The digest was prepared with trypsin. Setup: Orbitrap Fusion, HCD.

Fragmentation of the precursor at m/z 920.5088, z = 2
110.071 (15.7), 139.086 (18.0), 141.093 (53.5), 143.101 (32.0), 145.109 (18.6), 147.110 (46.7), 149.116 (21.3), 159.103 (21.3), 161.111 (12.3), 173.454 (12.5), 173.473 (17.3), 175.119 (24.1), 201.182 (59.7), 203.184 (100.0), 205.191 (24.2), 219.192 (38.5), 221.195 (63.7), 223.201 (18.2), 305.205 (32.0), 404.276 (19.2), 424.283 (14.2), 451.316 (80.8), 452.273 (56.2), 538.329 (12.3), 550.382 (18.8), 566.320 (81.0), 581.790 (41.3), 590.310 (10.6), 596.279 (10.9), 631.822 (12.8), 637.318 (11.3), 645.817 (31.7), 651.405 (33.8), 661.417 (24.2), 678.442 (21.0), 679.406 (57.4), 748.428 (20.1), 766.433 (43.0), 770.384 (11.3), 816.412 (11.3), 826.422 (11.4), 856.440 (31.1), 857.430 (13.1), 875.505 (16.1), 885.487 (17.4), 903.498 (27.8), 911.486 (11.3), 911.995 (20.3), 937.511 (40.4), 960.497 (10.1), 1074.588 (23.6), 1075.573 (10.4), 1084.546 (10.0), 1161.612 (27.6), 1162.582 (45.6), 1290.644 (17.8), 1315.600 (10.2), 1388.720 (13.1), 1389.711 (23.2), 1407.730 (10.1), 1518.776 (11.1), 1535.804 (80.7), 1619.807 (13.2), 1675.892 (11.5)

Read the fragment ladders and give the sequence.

The precursor m/z of 920.5088 at charge 2+ translates to a neutral mass of 1839.003 Da.

y series | from C-terminus | start H2O + H+ (19.018):
y1 451.316: +432.298 = K(+304.21)
y2 550.382: +99.066 = V
y3 678.442: +128.060 = Q
y(n) 937.511: +259.069 = an unread stretch
y(n) 1074.588: +137.077 = H
y(n) 1161.612: +87.024 = S
y(n) 1388.720: +227.108 = a gap (could be L/I + N, or Q + V, in either order)
From the final y ion to the full peptide (MH+): 451.29 = F with the terminal +304.21

b-ion series, N-terminus onward, starting at 1.007 (a proton):
b1 452.273: +451.266 = F with the terminal +304.21
b2 566.320: +114.047 = N
b3 679.406: +113.086 = L/I
b4 766.433: +87.027 = S
b5 903.498: +137.065 = H
b(n) 1162.582: +259.084 = a gap (could be C(+57.02) + V, or M + Q, in either order)
b(n) 1290.644: +128.062 = Q
b(n) 1389.711: +99.067 = V
Last b ion to MH+ minus water: 432.29 = K(+304.21)

Combined: [+304.2054]-FNLSH[259.084 Da]QVK[+304.2054]. These steps give only the mass of each gap. Any L could be I.

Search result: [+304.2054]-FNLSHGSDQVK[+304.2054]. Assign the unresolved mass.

259.084 = GSD (calculated 259.080)
Its calculated mass is 1839.010 Da, and the precursor gives 1839.003.

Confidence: confident
Fragment ions: imm H (110.071) | a1+ (424.283) | y1+ (451.316) | b1+ (452.273) | a2+ (538.329) | y2+ (550.382) | b2+ (566.320) | b8++ (581.790) | b9-NH3++ (637.318) | b9++ (645.817) | a3+ (651.405) | y3-NH3+ (661.417) | y3+ (678.442) | b3+ (679.406) | b4-H2O+ (748.428) | b4+ (766.433) | a5+ (875.505) | b5-H2O+ (885.487) | b5+ (903.498) | p-NH3++ (911.995) | y6+ (937.511) | y7+ (1074.588) | y8+ (1161.612) | b8+ (1162.582) | b9+ (1290.644) | y10+ (1388.720) | b10+ (1389.711)